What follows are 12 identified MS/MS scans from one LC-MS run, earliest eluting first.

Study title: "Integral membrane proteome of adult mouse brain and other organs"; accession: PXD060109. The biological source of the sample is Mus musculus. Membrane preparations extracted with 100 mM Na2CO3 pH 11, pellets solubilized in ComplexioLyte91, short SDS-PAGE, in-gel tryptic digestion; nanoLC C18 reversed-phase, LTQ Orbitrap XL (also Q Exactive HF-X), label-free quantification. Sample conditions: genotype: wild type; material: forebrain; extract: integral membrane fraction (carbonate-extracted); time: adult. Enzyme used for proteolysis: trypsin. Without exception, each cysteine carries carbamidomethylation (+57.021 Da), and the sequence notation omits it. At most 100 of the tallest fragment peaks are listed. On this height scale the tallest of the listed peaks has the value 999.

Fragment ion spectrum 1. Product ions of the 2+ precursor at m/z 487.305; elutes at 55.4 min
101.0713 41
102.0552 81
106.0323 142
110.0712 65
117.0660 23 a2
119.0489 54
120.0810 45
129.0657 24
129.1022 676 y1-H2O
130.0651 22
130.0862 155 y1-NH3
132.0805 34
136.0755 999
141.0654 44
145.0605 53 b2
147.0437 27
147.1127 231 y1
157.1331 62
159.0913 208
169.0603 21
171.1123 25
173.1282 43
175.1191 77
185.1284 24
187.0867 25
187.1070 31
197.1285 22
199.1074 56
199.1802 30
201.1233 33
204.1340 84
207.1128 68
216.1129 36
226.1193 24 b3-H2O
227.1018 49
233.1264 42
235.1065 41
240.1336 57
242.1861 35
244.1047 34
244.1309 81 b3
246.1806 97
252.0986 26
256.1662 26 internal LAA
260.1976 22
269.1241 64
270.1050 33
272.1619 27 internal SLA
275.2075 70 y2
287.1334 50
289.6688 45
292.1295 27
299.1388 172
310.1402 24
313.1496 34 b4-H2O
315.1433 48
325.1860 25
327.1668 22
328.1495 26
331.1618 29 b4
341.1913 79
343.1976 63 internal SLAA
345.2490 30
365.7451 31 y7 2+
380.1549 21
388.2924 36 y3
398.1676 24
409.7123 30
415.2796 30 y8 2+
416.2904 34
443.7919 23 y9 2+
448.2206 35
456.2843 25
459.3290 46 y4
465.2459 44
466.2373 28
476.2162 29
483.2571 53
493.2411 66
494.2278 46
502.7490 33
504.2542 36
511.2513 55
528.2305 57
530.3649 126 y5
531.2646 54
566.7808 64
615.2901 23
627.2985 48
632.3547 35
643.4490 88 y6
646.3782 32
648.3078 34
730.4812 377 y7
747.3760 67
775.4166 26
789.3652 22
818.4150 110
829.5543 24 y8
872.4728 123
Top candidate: SGVSLAALKK [99%]
Elemental formula: C43H80N12O13
Probable co-eluting peptide: YYAGWADKYHGK [z=3] - 204.1340 -> y2; 341.1913 -> y3; 504.2542 -> y4; 632.3547 -> y5; 747.3760 -> y6; 818.4150 -> y7

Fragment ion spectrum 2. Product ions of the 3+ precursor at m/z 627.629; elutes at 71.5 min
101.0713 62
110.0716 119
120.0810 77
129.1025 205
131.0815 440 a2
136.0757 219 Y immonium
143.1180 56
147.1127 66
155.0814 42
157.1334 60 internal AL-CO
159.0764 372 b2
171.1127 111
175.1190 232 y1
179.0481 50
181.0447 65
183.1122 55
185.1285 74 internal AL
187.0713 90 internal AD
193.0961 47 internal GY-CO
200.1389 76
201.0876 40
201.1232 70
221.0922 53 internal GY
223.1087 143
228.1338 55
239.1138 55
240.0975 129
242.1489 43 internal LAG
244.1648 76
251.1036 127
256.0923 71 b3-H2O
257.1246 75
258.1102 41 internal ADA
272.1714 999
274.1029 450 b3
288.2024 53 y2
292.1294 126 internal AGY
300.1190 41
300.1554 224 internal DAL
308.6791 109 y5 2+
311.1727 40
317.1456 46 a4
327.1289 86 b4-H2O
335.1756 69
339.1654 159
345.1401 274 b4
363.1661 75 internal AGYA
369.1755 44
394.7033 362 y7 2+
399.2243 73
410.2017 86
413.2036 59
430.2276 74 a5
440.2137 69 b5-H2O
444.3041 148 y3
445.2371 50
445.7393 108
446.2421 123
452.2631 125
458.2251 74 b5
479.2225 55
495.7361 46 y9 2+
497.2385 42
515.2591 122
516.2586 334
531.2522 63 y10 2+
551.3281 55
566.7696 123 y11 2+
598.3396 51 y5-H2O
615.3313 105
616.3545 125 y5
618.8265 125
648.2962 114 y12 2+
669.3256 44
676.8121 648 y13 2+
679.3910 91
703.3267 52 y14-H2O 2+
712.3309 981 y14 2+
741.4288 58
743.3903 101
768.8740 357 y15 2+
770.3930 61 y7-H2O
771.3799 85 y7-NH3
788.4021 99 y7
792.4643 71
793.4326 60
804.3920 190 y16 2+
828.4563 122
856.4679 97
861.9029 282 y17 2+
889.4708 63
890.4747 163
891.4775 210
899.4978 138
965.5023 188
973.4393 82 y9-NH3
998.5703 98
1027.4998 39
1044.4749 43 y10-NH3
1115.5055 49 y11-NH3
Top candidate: SADALAGYAASDGDGDRLR [99%]
Elemental formula: C76H121N25O31

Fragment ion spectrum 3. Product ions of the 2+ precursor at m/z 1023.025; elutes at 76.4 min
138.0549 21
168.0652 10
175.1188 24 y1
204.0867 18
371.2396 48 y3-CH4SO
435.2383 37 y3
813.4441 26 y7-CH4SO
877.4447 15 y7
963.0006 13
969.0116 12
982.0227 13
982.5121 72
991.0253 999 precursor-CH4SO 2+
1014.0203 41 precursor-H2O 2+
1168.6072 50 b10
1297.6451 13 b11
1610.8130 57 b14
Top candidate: RLQQTQAQVDEVVDIM[Oxidation]R [90%]
Elemental formula: C84H145N27O30S

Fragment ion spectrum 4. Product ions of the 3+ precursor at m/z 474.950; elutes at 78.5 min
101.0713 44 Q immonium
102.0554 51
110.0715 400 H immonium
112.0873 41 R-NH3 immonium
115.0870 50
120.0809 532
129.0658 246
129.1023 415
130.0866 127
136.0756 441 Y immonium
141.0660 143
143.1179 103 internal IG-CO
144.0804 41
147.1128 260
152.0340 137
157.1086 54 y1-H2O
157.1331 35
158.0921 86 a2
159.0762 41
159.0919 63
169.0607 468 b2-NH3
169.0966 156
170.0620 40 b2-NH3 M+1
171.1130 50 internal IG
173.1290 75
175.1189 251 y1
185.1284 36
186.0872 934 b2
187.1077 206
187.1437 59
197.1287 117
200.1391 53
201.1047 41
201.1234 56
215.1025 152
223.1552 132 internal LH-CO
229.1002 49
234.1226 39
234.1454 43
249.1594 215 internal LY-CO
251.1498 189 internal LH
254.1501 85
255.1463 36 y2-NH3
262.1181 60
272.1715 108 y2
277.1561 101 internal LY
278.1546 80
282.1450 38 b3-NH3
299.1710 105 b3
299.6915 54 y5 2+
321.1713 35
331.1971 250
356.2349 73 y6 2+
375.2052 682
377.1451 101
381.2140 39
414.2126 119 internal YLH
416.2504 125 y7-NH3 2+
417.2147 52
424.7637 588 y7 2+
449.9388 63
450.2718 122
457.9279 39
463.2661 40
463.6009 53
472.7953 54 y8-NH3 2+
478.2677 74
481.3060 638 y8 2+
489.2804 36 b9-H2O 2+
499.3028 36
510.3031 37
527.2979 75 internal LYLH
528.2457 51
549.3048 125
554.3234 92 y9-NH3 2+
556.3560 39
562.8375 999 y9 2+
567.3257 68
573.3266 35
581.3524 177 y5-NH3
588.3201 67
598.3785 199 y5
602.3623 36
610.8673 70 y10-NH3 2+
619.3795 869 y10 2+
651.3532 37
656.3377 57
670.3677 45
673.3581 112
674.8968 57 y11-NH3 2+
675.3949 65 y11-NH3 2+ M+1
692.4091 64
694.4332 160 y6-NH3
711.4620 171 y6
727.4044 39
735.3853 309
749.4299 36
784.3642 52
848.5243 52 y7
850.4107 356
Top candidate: GQLYLHIGLRPR [99%]
Elemental formula: C65H107N21O15

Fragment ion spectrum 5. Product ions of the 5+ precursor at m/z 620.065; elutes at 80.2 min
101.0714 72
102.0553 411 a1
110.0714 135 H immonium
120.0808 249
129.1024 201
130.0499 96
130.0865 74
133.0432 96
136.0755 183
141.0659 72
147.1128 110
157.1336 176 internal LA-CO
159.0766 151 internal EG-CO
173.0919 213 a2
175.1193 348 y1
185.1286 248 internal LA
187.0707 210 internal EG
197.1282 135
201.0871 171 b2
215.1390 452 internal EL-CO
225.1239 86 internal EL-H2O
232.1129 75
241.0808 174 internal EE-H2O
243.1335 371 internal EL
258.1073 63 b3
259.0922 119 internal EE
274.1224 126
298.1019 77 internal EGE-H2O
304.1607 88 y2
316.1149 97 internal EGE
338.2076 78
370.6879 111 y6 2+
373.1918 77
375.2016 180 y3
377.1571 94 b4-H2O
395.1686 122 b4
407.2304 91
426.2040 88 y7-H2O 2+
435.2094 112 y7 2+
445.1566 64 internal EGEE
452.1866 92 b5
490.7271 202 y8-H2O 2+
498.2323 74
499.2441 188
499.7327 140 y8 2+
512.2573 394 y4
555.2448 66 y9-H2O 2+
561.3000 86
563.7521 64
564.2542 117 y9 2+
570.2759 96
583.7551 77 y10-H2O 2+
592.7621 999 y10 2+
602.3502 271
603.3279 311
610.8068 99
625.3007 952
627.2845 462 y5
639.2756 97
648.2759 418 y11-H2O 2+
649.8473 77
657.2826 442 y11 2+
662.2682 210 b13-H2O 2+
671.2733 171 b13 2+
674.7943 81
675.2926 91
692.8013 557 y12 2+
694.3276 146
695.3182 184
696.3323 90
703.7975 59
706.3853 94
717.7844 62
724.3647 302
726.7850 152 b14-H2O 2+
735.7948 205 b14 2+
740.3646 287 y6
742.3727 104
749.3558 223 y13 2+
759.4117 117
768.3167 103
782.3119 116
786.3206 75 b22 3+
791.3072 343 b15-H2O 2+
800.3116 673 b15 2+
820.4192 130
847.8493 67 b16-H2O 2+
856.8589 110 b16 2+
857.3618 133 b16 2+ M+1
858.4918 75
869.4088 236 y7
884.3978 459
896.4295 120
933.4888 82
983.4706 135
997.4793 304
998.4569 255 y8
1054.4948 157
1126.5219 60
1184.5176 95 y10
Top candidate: EAGHGPGKDEM[Oxidation]TDEELAEGEEEIDHAER [99%]
Elemental formula: C124H190N36O55S

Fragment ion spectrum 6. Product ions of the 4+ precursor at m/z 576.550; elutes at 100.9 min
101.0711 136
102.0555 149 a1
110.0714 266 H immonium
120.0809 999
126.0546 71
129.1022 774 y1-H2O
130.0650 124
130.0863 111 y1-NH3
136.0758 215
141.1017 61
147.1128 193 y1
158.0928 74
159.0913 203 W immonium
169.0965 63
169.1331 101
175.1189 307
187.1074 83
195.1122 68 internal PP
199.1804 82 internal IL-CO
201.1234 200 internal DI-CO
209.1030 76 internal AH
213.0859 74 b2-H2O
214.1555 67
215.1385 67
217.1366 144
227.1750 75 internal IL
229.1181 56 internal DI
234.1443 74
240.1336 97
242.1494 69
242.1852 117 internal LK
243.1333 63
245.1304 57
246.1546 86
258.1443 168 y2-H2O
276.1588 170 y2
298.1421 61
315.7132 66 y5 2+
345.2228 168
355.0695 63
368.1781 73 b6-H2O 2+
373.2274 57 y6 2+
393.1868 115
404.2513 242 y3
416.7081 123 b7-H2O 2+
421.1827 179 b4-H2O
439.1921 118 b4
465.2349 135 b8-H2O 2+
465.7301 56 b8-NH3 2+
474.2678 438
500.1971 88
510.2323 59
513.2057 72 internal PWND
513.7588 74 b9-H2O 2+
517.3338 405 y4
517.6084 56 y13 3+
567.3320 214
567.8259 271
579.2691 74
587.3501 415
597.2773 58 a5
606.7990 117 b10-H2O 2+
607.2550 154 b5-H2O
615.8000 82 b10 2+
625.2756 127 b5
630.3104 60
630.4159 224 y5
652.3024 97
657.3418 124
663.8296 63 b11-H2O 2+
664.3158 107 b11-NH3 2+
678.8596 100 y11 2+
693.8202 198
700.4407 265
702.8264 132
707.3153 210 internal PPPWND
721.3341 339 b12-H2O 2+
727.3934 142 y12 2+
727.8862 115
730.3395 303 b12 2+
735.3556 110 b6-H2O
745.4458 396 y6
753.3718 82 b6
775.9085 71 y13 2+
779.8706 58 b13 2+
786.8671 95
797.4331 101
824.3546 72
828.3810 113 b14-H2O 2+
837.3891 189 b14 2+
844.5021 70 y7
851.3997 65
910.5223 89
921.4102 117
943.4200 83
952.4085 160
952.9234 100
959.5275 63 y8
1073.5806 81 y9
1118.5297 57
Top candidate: ETAHWKPPPWNDVDILKEK [99%]
Elemental formula: C107H159N27O30

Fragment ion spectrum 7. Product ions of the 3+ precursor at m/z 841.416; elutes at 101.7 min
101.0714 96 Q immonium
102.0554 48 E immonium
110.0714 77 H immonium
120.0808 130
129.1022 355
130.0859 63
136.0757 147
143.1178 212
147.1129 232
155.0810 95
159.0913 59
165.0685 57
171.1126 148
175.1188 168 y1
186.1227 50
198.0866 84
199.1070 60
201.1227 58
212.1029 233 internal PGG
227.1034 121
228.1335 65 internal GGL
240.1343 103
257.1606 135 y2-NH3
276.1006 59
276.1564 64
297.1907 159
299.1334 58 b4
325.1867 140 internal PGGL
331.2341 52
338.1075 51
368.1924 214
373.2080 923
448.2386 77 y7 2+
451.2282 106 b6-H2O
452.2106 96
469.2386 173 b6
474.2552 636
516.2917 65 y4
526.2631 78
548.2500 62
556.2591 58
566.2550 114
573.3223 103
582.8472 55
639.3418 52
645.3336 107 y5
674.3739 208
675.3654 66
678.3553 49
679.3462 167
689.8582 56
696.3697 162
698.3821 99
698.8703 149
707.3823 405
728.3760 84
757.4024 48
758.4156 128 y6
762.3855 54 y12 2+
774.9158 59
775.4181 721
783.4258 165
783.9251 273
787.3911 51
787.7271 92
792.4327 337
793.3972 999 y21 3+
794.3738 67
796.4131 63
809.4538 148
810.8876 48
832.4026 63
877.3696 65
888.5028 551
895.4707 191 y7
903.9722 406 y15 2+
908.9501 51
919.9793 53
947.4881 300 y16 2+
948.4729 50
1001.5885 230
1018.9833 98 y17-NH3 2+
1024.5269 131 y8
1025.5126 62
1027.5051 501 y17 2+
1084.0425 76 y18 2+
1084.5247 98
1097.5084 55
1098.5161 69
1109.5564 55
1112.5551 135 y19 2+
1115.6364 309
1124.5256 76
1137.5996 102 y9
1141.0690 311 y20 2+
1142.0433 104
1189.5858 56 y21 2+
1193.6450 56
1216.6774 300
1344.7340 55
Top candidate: GSPGGLCSPSVEEKLEHLENQVR [99%]
Elemental formula: C105H172N32O38S

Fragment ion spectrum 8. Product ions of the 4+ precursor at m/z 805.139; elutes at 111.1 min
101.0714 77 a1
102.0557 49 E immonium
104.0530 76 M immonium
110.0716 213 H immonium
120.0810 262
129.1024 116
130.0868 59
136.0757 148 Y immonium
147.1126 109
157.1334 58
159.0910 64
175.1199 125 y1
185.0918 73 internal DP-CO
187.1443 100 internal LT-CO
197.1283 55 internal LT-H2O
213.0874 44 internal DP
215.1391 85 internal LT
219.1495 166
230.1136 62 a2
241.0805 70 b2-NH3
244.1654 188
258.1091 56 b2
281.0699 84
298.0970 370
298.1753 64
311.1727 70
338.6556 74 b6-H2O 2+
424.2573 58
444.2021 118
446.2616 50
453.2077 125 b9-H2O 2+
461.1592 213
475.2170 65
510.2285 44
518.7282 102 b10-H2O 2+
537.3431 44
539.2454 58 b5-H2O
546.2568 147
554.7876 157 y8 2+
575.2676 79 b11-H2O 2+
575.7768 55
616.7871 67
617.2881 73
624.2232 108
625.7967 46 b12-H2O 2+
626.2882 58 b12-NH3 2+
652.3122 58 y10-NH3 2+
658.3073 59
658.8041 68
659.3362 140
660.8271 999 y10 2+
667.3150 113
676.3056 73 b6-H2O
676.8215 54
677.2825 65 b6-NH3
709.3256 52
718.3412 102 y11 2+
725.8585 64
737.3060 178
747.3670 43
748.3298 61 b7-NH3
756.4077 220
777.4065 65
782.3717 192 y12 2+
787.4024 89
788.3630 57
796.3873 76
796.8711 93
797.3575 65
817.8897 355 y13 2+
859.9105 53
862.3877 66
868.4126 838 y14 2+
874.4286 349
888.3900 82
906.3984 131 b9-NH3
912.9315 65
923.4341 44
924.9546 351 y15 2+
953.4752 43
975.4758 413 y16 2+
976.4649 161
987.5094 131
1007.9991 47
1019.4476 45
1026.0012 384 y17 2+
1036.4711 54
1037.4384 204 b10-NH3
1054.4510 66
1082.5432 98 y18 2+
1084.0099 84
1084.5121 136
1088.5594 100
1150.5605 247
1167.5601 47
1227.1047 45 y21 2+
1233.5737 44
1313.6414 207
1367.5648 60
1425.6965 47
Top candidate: QEEGLHAGTMLTTLTAQDPDRYMQQNIR [99%]
Elemental formula: C134H217N41O47S2

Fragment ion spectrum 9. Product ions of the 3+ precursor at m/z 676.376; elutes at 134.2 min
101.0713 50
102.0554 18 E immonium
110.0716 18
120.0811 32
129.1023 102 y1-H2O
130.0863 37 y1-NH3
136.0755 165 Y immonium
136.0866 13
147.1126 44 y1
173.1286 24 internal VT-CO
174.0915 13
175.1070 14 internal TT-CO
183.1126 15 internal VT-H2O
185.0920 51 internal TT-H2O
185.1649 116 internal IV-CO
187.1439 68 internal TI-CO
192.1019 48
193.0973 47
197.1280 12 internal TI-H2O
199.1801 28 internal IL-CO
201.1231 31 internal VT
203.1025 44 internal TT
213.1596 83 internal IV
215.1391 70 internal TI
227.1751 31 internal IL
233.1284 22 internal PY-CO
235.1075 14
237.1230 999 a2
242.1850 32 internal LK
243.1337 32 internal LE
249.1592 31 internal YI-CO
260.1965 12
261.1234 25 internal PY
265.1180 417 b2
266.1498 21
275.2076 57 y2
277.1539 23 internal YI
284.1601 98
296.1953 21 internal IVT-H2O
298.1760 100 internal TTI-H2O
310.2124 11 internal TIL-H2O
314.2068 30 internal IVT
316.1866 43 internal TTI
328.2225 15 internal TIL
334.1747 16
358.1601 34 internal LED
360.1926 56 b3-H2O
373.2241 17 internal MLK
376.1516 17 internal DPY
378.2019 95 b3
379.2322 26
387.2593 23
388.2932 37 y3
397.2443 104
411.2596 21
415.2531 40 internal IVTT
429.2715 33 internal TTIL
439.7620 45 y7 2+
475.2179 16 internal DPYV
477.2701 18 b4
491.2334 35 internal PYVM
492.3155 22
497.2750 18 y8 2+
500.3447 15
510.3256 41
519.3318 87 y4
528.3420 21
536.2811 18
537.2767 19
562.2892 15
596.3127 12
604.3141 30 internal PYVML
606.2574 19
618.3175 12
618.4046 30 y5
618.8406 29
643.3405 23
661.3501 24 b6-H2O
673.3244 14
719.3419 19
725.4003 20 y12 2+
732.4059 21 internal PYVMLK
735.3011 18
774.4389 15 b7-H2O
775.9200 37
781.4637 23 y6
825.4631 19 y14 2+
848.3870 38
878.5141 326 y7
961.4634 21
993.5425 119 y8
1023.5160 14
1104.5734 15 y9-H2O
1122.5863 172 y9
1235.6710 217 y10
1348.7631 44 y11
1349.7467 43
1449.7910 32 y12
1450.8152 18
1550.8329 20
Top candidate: TYIVTTILEDPYVMLKK [99%]
Elemental formula: C95H155N19O27S

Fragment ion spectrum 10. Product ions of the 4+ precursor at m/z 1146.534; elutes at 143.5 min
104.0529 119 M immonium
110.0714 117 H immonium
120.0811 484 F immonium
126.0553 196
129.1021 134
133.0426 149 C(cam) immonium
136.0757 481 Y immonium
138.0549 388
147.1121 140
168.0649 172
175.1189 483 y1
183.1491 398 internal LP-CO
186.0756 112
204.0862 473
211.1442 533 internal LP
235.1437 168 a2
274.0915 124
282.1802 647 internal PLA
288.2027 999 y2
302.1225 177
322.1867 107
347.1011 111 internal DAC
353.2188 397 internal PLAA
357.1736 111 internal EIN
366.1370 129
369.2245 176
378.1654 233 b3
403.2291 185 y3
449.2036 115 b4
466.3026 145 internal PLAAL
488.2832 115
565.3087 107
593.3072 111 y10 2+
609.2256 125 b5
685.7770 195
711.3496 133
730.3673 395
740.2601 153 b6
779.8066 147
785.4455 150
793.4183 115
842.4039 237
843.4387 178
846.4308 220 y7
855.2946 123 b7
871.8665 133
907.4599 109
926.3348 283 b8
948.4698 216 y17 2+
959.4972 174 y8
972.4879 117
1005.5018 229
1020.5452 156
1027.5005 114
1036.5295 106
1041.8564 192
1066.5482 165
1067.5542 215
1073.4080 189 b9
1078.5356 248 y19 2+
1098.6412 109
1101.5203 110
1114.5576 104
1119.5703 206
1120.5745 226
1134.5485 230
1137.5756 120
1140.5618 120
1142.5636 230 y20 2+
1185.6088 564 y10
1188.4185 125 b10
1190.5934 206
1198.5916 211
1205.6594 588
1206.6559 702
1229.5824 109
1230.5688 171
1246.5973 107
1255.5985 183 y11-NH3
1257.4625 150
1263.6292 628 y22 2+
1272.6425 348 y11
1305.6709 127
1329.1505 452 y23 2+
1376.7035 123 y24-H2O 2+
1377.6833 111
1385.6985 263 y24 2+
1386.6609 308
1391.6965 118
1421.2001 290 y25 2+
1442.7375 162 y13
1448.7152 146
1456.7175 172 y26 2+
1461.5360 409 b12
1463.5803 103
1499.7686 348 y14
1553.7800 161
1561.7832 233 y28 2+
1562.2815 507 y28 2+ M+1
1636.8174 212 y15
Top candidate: VYDACMDAFDCLPLAALMNQQFLCVHGGLSPEINTLDDIR [99%]
Elemental formula: C198H308N52O63S5

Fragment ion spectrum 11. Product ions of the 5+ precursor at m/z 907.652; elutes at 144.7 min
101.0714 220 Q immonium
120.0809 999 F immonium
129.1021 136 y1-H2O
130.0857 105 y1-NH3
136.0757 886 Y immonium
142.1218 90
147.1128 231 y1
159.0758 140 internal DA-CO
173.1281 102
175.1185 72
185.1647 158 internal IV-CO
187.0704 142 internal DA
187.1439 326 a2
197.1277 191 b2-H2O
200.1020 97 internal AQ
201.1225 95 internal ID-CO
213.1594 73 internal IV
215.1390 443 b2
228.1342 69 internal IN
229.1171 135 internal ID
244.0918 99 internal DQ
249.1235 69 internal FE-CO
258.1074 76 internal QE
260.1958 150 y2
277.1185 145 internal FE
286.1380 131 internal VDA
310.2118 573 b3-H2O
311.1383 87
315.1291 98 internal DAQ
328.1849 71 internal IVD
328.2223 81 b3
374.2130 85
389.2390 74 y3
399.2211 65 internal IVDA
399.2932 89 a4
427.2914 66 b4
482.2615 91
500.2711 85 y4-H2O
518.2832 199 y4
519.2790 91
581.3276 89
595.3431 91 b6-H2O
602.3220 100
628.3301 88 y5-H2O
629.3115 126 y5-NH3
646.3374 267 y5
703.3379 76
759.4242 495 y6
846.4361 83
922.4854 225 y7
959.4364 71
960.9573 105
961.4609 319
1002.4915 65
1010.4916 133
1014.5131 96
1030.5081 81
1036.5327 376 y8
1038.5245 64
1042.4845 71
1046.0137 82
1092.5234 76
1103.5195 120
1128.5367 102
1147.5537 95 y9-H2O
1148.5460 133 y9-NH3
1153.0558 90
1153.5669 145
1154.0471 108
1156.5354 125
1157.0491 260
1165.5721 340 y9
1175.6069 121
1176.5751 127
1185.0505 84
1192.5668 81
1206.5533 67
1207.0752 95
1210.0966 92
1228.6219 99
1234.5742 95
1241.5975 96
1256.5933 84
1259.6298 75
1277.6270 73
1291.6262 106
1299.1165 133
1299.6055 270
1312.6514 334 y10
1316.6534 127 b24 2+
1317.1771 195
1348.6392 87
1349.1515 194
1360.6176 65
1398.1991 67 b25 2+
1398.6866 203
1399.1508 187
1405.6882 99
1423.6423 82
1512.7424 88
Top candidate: LTIVDAVGFGDQINKDDSYRPIVDYIDAQFENYLQEELK [90%]
Elemental formula: C204H309N49O68

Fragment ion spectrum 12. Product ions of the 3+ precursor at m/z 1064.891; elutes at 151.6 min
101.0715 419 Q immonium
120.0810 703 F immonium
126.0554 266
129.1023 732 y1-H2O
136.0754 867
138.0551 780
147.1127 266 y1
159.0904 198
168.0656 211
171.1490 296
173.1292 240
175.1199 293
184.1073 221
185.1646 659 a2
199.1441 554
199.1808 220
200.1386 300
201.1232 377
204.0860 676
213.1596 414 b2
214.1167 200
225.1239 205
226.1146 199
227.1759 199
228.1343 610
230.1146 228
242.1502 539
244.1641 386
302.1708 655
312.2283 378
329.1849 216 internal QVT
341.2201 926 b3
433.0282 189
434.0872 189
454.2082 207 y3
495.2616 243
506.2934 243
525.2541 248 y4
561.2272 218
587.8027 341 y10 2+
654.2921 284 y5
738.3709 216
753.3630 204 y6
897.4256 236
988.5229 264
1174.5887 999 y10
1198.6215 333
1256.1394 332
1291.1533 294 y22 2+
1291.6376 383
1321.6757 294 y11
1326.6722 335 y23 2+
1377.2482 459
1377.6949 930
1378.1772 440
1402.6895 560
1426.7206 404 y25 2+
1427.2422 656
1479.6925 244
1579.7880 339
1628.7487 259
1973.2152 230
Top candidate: IVQVTAADAFLDLIRNMFPPNLVEACFK [90%]
Elemental formula: C146H230N36O40S2